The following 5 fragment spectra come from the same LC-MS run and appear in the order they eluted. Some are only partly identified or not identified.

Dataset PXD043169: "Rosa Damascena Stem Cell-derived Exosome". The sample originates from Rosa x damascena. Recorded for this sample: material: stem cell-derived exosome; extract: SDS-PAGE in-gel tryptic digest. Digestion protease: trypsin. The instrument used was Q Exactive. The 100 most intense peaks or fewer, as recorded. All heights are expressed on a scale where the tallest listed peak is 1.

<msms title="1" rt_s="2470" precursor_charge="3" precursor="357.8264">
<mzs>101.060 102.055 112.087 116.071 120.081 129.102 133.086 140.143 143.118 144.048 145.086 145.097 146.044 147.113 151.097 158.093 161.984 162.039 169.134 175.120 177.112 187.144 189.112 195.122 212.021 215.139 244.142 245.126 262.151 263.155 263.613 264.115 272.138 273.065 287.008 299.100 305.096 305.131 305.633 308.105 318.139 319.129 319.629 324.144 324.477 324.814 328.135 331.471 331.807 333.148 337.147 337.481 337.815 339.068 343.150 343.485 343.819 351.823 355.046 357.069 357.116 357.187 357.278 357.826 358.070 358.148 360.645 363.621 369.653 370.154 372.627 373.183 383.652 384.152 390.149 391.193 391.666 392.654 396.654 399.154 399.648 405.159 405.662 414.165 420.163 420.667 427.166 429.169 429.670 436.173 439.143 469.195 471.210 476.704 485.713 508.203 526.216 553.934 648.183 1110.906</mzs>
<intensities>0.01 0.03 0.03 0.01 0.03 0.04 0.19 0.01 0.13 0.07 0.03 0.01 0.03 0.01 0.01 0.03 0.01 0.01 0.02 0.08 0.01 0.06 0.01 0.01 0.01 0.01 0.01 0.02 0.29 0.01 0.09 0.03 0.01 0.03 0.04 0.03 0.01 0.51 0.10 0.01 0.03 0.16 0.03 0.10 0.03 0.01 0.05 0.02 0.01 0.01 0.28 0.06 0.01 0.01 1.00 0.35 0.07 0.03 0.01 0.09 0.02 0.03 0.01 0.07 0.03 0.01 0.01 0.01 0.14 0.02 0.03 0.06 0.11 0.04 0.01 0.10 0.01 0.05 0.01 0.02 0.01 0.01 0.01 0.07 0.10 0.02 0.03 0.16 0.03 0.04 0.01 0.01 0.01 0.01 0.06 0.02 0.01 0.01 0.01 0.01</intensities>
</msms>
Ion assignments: 102.06 = E immonium, 112.09 = R-NH3 immonium, 158.09 = y1-NH3, 175.12 = y1, 187.14 = a2, 215.14 = b2, 244.14 = y2-H2O, 245.13 = y2-NH3, 262.15 = y2, 263.16 = y2 M+1, 299.10 = y5-H2O++, 308.11 = y5++, 324.14 = y8+++, 324.48 = y8+++ M+1, 324.81 = y8+++ M+2, 351.82 = precursor-H2O+++, 357.83 = precursor+++, 363.62 = y6-H2O++, 372.63 = y6++, 373.18 = y3-H2O, 391.19 = y3, 420.16 = y7-H2O++, 420.67 = y7-H2O++ M+1, 429.17 = y7++, 429.67 = y7++ M+1, 476.70 = y8-H2O++, 485.71 = y8++
Peptide: TLLEGEESR and a calcium ion in place of two protons (+37.947 Da), position not fixed by the fragments - 0.90

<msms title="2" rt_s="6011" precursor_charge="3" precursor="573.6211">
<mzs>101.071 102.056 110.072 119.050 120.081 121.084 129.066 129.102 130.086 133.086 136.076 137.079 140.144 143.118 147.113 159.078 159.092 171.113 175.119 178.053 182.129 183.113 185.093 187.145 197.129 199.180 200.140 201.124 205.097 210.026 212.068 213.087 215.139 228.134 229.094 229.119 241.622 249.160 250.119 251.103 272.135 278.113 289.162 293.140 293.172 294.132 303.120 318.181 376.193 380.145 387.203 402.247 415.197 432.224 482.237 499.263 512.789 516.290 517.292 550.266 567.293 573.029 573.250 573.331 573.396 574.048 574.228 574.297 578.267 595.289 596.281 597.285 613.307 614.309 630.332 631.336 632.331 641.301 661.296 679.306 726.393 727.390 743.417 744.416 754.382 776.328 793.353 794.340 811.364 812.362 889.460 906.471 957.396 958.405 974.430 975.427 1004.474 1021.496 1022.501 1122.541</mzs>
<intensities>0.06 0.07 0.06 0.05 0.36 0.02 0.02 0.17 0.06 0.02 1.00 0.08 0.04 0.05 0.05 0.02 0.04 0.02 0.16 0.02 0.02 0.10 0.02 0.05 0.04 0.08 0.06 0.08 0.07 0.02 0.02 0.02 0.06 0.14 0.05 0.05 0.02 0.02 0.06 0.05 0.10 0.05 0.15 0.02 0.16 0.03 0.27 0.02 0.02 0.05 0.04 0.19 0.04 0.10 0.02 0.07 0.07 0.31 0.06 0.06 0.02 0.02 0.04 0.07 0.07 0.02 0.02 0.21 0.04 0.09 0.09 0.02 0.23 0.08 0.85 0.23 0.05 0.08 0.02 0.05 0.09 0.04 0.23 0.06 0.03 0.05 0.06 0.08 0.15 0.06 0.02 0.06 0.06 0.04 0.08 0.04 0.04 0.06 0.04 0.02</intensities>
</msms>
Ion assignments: 120.08 = F immonium, 121.08 = F immonium M+1, 136.08 = Y immonium, 137.08 = Y immonium M+1, 143.12 = internal GL-CO, 171.11 = internal GL, 175.12 = y1, 200.14 = internal LN-CO, 205.10 = b2, 228.13 = internal LN, 229.09 = internal NN, 250.12 = internal NY-CO, 272.14 = y2-NH3, 278.11 = internal NY, 289.16 = y2, 318.18 = b3, 380.15 = internal YTD, 402.25 = y3, 415.20 = b4-NH3, 432.22 = b4, 499.26 = y4-NH3, 516.29 = y4, 517.29 = y4 M+1, 567.29 = a5, 578.27 = b5-NH3, 595.29 = b5, 613.31 = y5-NH3, 614.31 = y5-NH3 M+1, 630.33 = y5, 631.34 = y5 M+1, 679.31 = b6-NH3, 726.39 = y6-NH3, 727.39 = y6-NH3 M+1, 743.42 = y6, 744.42 = y6 M+1, 793.35 = b7-H2O, 794.34 = b7-NH3, 811.36 = b7, 812.36 = b7 M+1, 889.46 = y7-NH3, 957.40 = b8-NH3, 958.41 = b8-NH3 M+1, 974.43 = b8, 975.43 = b8 M+1, 1004.47 = y8-NH3
Peptide: FGLNYTDYLNNLNR picked at isotope +2 - 0.99
Chemical formula: C77H113N21O24

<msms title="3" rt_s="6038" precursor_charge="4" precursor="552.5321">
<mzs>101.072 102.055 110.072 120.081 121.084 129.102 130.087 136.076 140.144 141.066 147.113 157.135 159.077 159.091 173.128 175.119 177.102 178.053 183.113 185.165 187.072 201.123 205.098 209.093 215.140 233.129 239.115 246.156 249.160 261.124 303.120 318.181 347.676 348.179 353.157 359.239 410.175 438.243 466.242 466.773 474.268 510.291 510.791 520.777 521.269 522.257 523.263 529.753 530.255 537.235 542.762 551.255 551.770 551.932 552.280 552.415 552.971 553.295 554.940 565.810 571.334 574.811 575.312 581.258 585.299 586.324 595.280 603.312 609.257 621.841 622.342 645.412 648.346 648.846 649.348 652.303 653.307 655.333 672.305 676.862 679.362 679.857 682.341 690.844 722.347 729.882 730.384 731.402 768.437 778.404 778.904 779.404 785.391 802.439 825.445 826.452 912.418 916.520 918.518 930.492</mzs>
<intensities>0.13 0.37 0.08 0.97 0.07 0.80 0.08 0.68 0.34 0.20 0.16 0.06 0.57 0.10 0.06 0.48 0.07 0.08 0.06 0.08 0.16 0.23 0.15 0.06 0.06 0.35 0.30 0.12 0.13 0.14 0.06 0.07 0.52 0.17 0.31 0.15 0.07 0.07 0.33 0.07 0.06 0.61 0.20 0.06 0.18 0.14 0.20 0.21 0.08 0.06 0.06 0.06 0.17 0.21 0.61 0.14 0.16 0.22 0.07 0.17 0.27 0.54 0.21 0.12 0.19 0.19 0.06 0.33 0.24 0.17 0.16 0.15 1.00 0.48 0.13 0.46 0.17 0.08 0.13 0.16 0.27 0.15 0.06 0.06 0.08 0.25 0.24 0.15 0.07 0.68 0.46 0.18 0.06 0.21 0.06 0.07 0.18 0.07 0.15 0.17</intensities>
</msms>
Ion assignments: 102.06 = E immonium, 110.07 = H immonium, 120.08 = F immonium, 121.08 = F immonium M+1, 136.08 = Y immonium, 175.12 = y1, 239.12 = b2, 353.16 = b3, 438.24 = a4, 466.24 = b4, 466.77 = y7++, 510.29 = y8++, 510.79 = y8++ M+1, 537.24 = internal PYFE, 551.26 = internal HNLE[Carbamidomethyl], 565.81 = y9-H2O++, 574.81 = y9++, 575.31 = y9++ M+1, 648.35 = y10++, 648.85 = y10++ M+1, 649.35 = y10++ M+2, 652.30 = b5, 653.31 = b5 M+1, 729.88 = y11++, 730.38 = y11++ M+1, 778.40 = y12++, 778.90 = y12++ M+1, 779.40 = y12++ M+2, 912.42 = b7
Peptide: THNLE[Carbamidomethyl]PYFESFINNLRR - 0.65; or [Carbamidomethyl]-THNLEPYFESFINNLRR - 0.05; or anything else - 0.30

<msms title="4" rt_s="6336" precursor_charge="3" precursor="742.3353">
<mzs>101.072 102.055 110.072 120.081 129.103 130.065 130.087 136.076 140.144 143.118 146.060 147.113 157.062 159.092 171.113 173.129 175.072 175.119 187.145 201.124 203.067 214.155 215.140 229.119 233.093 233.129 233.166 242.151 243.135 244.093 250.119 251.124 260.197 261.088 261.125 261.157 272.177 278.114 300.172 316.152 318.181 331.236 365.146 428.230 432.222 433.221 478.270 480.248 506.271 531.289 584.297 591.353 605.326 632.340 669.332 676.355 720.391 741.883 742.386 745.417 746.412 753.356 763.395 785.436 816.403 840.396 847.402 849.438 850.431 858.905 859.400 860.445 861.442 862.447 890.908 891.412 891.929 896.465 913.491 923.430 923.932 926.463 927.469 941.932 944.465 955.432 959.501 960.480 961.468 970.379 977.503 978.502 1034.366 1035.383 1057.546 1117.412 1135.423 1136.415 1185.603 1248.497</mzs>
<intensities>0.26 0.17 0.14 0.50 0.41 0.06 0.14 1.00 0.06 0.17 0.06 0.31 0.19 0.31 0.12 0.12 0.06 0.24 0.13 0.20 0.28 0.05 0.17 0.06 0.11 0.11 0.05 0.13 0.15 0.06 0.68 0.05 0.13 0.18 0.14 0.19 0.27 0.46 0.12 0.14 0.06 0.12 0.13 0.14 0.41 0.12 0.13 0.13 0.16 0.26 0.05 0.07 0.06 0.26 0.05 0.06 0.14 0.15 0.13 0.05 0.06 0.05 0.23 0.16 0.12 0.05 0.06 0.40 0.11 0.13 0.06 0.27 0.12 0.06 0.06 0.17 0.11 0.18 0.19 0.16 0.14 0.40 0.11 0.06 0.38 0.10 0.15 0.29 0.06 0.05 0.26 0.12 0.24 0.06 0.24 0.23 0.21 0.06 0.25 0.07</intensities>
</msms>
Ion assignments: 101.07 = Q immonium, 102.06 = E immonium, 129.10 = y1-H2O, 130.09 = y1-NH3, 136.08 = Y immonium, 147.11 = y1, 175.07 = a2, 203.07 = b2, 260.20 = y2, 316.15 = b3, 331.24 = y3, 478.27 = y4, 480.25 = y8-H2O++, 591.35 = y5, 720.39 = y6, 849.44 = y7, 858.91 = y14-CH4SO++, 859.40 = y14-CH4SO++ M+1, 890.91 = y14++, 923.43 = y15-CH4SO++, 923.93 = y15-CH4SO++ M+1, 955.43 = y15++, 959.50 = y8-H2O, 960.48 = y8-NH3, 977.50 = y8, 978.50 = y8 M+1, 1034.37 = b8, 1117.41 = b9-H2O, 1135.42 = b9, 1248.50 = b10
Peptide: SDLEMQYETLQEELM[Oxidation]ALK, carrying a potassium ion in place of a proton (+37.956 Da) at an undetermined site - 0.90

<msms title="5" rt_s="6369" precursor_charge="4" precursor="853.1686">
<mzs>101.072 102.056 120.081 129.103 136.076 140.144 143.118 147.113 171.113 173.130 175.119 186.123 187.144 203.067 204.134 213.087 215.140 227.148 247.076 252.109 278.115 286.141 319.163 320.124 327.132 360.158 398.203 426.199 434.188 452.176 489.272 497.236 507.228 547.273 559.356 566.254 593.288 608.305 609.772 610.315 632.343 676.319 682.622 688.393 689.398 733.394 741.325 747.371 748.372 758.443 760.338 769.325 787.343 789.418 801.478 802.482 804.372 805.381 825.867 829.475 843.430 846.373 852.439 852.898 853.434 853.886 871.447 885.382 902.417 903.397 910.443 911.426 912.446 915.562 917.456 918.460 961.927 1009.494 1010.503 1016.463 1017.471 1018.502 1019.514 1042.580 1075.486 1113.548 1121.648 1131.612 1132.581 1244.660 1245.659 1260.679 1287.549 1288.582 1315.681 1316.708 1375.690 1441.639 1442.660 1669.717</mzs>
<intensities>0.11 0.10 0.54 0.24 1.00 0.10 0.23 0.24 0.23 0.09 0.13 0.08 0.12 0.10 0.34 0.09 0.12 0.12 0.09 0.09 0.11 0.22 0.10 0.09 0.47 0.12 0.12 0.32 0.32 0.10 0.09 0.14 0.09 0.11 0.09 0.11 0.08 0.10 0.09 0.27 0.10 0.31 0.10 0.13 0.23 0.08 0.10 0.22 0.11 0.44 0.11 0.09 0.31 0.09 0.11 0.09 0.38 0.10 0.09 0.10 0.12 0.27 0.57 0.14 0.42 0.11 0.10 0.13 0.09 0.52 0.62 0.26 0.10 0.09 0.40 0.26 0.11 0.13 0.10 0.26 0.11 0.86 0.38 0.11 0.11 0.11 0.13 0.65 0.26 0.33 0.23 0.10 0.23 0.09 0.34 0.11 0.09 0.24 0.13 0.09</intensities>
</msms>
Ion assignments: 101.07 = Q immonium, 102.06 = E immonium, 120.08 = F immonium, 129.10 = y1-H2O, 136.08 = Y immonium, 143.12 = internal GI-CO, 147.11 = y1, 171.11 = internal GI, 186.12 = y2-H2O, 187.14 = internal IT-CO, 203.07 = internal DS, 204.13 = y2, 213.09 = internal PD, 215.14 = internal IT, 286.14 = internal GID, 319.16 = y3, 327.13 = internal PDN, 426.20 = internal PDNV, 434.19 = y4, 497.24 = internal PDNVA, 547.27 = y5, 566.25 = b11++, 609.77 = b12++, 610.32 = internal PDNVAL, 676.32 = y6, 741.33 = b7-H2O, 769.33 = b15-H2O++, 787.34 = y7-NH3, 804.37 = y7, 805.38 = y7 M+1, 825.87 = b16-H2O++, 846.37 = b8, 885.38 = b9-H2O, 903.40 = b9, 917.46 = y8, 918.46 = y8 M+1, 1016.46 = b10, 1017.47 = b10 M+1, 1018.50 = y9, 1019.51 = y9 M+1, 1244.66 = y11, 1245.66 = y11 M+1, 1287.55 = b13-H2O
Peptide: NSHATTFSGIDSSYSLPDNVALITLQELDDGK picked at isotope +1 - 0.75; or NSHATTFSGIDSSYSLPDN[Deamidated]VALITLQELDDGK - 0.25